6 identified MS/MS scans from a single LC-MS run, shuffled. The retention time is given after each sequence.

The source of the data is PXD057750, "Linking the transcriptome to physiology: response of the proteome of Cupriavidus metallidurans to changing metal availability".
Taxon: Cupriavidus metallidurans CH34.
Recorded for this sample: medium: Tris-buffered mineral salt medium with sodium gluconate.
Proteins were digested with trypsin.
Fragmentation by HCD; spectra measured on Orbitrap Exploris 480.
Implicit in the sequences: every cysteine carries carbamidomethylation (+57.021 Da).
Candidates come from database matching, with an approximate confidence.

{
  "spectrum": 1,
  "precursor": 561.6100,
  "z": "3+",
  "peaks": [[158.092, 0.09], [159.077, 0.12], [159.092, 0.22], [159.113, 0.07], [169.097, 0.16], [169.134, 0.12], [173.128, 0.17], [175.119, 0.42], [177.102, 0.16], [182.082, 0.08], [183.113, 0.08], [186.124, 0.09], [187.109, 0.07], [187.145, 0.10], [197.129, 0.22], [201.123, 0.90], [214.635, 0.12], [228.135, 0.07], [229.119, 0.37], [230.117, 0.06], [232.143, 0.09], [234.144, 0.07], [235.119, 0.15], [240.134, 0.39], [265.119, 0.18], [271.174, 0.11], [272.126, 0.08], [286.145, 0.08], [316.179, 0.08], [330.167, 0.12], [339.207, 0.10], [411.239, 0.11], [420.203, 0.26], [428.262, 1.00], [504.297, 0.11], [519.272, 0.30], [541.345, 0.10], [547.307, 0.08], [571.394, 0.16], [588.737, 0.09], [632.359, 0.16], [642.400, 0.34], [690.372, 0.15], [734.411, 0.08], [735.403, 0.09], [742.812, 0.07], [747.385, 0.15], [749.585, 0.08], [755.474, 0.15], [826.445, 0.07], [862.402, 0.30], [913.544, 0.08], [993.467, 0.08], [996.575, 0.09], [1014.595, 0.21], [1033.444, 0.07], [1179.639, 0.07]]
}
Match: HPVIGWMDDLVNMR, 99%
Marked peaks: y1 = 175.12, y3 = 420.20, y4 = 519.27, y5 = 632.36, y6 = 747.39, y7 = 862.40, y8 = 993.47, b2 = 235.12, b5 = 504.30, b6 = 690.37, y1-NH3 = 158.09, b3-H2O = 316.18, b9-H2O = 1033.44, W immonium = 159.09
Elution time: 118.7 minutes

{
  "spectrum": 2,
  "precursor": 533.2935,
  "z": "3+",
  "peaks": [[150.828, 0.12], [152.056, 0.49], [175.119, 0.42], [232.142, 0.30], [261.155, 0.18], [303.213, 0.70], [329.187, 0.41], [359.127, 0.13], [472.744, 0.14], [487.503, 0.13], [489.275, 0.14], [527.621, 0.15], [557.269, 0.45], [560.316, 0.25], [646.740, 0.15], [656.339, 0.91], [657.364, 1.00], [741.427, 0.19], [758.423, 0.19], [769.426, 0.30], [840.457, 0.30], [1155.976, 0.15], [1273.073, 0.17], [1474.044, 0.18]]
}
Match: RVDGEVLATPAADKR, 99%
Marked peaks: y1 = 175.12, y2 = 303.21, y4 = 489.28, y5 = 560.32, y6 = 657.36, y6++ = 329.19, y7 = 758.42, b5 = 557.27, b6 = 656.34, b7 = 769.43, b8 = 840.46, a7 = 741.43, parent-NH3+++ = 527.62
Elution time: 33.1 minutes

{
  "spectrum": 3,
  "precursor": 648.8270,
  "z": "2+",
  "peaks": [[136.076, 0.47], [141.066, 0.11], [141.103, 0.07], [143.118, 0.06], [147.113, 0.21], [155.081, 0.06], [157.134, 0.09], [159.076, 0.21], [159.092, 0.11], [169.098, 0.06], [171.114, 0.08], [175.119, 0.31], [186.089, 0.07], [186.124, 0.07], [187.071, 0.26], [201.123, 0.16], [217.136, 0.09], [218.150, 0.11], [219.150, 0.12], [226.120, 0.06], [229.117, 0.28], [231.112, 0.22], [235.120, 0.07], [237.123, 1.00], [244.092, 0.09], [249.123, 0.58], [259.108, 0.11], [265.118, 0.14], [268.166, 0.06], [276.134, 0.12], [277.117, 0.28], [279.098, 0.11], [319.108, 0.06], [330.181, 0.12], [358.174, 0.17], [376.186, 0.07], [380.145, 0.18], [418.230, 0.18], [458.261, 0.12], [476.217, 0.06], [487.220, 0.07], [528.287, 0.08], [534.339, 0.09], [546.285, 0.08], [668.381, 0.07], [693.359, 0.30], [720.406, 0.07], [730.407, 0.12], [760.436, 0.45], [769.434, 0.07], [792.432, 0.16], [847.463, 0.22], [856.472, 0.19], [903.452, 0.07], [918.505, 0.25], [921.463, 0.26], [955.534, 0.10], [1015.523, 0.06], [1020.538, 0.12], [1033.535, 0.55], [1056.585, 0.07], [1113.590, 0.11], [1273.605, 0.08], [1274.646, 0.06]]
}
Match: EFVEVFQAEAK, 99%
Marked peaks: y1 = 147.11, y2 = 218.15, y4 = 418.23, y5 = 546.29, y6 = 693.36, y7 = 792.43, y8 = 921.46, y9 = 1020.54, b2 = 277.12, b3 = 376.19, y2-NH3 = 201.12, y5-H2O = 528.29, y8-H2O = 903.45, b2-H2O = 259.11, b3-H2O = 358.17, b4-H2O = 487.22, a2 = 249.12, int. FQAE = 476.22
Likely also present: GEADGMICGTVSTTAAHLR/3 at m/z 649.64, with y1 = 175.12, b2 = 187.07, y6 = 668.38, y7 = 769.43, y9 = 955.53, y10 = 1056.59
Elution time: 79.1 minutes

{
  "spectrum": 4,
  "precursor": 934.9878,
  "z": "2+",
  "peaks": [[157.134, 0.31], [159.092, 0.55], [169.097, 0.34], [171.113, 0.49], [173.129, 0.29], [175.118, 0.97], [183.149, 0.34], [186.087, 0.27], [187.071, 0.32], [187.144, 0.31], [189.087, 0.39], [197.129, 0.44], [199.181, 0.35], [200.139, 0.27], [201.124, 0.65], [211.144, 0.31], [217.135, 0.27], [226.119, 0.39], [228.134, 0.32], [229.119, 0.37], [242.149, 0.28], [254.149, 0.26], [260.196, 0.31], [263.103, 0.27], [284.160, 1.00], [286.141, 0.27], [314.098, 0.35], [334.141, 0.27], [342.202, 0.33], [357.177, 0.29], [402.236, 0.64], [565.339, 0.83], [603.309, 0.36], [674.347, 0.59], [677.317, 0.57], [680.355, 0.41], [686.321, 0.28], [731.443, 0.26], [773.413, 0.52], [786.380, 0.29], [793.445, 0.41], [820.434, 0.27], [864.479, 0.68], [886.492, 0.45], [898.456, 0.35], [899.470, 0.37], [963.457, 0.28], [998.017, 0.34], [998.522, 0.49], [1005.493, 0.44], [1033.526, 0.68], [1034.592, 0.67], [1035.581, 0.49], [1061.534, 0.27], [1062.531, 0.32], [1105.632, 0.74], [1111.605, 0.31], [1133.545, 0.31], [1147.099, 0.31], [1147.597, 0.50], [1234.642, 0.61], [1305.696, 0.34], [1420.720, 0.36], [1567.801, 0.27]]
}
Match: TSIFDAEAGIALDGTFIK, 99%
Marked peaks: y2 = 260.20, y5 = 565.34, y6 = 680.36, y7 = 793.45, y8 = 864.48, y10 = 1034.59, y11 = 1105.63, y13 = 1305.70, y14 = 1420.72, y15 = 1567.80, b2 = 189.09, b10 = 1005.49, b3-H2O = 284.16, int. AGI = 242.15, int. LDG = 286.14, int. FDA = 334.14, int. ALDG = 357.18
Likely also present: SDKPVVVVGSMRPGTALGADGALNLYDAVLVASNPASK/4 at m/z 935.75, with y4 = 402.24, y6 = 603.31, y7 = 674.35, y8 = 773.41
Elution time: 140.9 minutes

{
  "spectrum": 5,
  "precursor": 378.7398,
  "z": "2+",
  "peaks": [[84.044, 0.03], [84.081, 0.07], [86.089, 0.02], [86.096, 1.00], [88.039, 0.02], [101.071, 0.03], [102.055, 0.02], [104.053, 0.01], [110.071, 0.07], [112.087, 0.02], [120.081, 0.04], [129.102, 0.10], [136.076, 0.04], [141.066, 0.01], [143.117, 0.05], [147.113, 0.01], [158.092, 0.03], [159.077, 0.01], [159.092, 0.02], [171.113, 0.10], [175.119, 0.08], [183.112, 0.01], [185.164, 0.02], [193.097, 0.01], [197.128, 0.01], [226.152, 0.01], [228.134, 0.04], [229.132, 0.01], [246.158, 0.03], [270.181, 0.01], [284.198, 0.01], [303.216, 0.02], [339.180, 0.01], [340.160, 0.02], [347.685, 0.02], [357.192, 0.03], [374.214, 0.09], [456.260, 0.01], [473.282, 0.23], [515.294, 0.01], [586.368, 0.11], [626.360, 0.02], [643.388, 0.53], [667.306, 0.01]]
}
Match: IGIVQAR, 99%
Marked peaks: y1 = 175.12, y2 = 246.16, y3 = 374.21, y4 = 473.28, y5 = 586.37, y6 = 643.39, b2 = 171.11, b3 = 284.20, y1-NH3 = 158.09, y2-NH3 = 229.13, y3-NH3 = 357.19, y4-NH3 = 456.26, y6-NH3 = 626.36, a2 = 143.12, int. VQ = 228.13, int. GIV = 270.18, Q-NH3 immonium = 84.04, L/I immonium = 86.10, Q immonium = 101.07, R-NH3 immonium = 112.09
Elution time: 33.7 minutes

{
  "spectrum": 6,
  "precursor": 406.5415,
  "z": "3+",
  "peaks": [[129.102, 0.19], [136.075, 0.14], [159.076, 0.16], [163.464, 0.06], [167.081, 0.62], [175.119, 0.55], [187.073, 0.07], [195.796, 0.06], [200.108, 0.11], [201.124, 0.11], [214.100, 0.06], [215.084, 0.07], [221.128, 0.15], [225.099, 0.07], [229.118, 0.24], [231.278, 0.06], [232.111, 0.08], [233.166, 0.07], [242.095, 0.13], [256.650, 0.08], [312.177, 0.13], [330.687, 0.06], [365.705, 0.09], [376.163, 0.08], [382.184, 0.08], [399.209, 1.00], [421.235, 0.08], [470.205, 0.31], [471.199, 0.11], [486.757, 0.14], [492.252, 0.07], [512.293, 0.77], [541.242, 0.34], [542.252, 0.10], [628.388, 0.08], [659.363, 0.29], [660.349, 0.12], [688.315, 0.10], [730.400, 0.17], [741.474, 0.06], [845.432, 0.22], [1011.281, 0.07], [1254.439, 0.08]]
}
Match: QMLDAFLSHR, 99%
Marked peaks: y1 = 175.12, y2 = 312.18, y3 = 399.21, y3++ = 200.11, y4 = 512.29, y4++ = 256.65, y5 = 659.36, y6 = 730.40, y6++ = 365.71, y7 = 845.43, y3-NH3 = 382.18, b2-H2O = 242.10, b4-H2O = 470.21, b5-H2O = 541.24, b6-H2O = 688.32, a2 = 232.11, int. DA-CO = 159.08, int. DA = 187.07, int. LS = 201.12, int. SH = 225.10, int. LD = 229.12
Elution time: 77.2 minutes